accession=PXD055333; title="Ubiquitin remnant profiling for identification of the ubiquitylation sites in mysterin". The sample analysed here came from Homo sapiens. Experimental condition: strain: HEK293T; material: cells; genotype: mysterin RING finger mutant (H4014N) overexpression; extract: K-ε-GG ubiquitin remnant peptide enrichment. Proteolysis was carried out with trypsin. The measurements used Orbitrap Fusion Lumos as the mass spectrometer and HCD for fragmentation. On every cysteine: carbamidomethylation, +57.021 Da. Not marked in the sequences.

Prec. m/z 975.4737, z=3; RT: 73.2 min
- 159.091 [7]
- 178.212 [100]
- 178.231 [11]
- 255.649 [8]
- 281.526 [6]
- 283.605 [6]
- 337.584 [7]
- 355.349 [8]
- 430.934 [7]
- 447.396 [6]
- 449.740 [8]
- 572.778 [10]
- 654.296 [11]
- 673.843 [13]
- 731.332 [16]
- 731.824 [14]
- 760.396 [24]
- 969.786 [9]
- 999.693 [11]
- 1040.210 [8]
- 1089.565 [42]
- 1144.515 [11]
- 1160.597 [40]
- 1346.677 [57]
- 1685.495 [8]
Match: LFTAHNNMTNYATVWASK(gg)TNLEQR [0.90]
PTMs: a diglycine remnant of ubiquitin on K18
Backbone bonds with an ion: 6 of 23
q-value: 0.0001
Source protein: ATP-dependent RNA helicase A (DHX9, Q08211)
Identified fragments:
- 159.091 [7] <immonium W>
- 178.212 [100] <none>
- 178.231 [11] <none>
- 255.649 [8] <none>
- 281.526 [6] <none>
- 283.605 [6] <none>
- 337.584 [7] <none>
- 355.349 [8] <none>
- 430.934 [7] <none>
- 447.396 [6] <none>
- 449.740 [8] <none>
- 572.778 [10] <none>
- 654.296 [11] <b11++>
- 673.843 [13] <y10++>
- 731.332 [16] <b13-H2O++>
- 731.824 [14] <b13-NH3++>
- 760.396 [24] <y6>
- 969.786 [9] <precursor-NH3+++>
- 999.693 [11] <none>
- 1040.210 [8] <none>
- 1089.565 [42] <y8>
- 1144.515 [11] <b10>
- 1160.597 [40] <y9>
- 1346.677 [57] <y10>
- 1685.495 [8] <none>